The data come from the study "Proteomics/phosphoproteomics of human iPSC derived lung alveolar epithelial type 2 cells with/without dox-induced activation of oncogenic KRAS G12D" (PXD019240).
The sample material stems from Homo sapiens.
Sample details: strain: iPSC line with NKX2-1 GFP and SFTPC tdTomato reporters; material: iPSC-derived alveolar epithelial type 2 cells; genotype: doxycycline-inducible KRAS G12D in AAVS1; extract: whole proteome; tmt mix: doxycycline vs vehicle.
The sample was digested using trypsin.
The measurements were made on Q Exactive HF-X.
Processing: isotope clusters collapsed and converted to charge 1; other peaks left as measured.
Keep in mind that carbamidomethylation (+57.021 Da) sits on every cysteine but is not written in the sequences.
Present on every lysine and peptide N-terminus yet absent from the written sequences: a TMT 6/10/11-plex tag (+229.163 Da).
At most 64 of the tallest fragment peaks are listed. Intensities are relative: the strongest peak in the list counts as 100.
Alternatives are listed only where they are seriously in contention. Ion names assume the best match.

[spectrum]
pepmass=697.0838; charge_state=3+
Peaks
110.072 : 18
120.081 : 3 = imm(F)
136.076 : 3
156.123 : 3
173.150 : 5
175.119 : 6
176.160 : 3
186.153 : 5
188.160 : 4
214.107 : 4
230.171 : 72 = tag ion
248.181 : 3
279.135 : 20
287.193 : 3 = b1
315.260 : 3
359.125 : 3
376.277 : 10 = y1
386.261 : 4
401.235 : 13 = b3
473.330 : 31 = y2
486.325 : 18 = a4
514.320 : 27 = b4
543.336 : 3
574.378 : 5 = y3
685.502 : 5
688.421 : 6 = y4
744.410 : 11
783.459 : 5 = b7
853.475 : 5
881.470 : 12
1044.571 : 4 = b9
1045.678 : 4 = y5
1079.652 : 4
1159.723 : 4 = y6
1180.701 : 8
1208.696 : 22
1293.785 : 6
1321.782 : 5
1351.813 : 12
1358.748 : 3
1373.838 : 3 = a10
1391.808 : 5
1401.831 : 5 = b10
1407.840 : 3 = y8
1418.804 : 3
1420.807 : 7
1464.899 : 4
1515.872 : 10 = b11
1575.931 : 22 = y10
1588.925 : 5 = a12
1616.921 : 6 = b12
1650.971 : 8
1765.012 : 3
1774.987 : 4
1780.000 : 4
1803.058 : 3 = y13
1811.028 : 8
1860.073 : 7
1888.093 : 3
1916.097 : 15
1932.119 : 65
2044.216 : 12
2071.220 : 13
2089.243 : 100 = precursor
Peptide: GGGLPATFNKNTPK (prob. 99%)
Monoisotopic mass: 2088.2300 Da | Precursor mass error: -0.2 ppm | Matched intensity: 51% | Source protein: Zinc finger protein 462 (ZNF462, Q96JM2) | Protein's organism: Homo sapiens | Observed mass: 2088.230 Da | Order taken from the database: P5-A6